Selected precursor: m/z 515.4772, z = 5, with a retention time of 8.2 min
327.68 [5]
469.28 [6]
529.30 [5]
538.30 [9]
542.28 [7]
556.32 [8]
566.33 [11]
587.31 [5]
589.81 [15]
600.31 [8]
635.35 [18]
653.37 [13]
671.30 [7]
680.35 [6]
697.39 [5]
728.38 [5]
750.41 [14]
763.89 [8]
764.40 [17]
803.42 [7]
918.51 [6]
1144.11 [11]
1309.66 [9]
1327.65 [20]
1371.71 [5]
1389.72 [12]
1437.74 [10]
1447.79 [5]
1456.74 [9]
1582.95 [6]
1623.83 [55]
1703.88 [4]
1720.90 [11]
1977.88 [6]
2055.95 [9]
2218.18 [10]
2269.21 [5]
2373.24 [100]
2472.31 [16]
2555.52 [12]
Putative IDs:
#1 TVSPRKSPPPAKEAARTKEKEEH [strong]
Modified residues: none
Formula: C110H185N35O36
Error: -8.7 ppm
Share of listed intensity explained: 58%
Cleavages seen: 8 of 22
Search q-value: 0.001
Protein: NAD-dependent protein deacetylase sirtuin-2 (Sirt2, Q5RJQ4)
Protein's organism: Rattus norvegicus
Observed mass: 2572.350 Da
Order taken from the database: S3-P8, E13-K18, E19-H23
Peak labels:
  469.28 internal SPRK
  566.33 internal PRKSP
  671.30 y5
  728.38 y12²⁺
  750.41 b15-H2O²⁺
  763.89 y13²⁺
  803.42 y14-H2O²⁺
  1309.66 y11-H2O
  1327.65 y11
  1437.74 y12-H2O
  1623.83 y14
  1703.88 y15-NH3
  1720.90 y15
  2269.21 y20-NH3
  2373.24 y21
  2472.31 y22

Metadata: Taxonomy: Rattus norvegicus. Released neuropeptides captured on C18 microbeads placed on striatal slices, eluted and analysed by nanoLC-nanoESI-TIMS-MS/MS on a Bruker timsTOF Pro 2. The sample: material: striatal slice releasate; extract: C18 microbead capture. Data were acquired on peptides that had not been treated with a protease. MS/MS acquired on timsTOF Pro 2.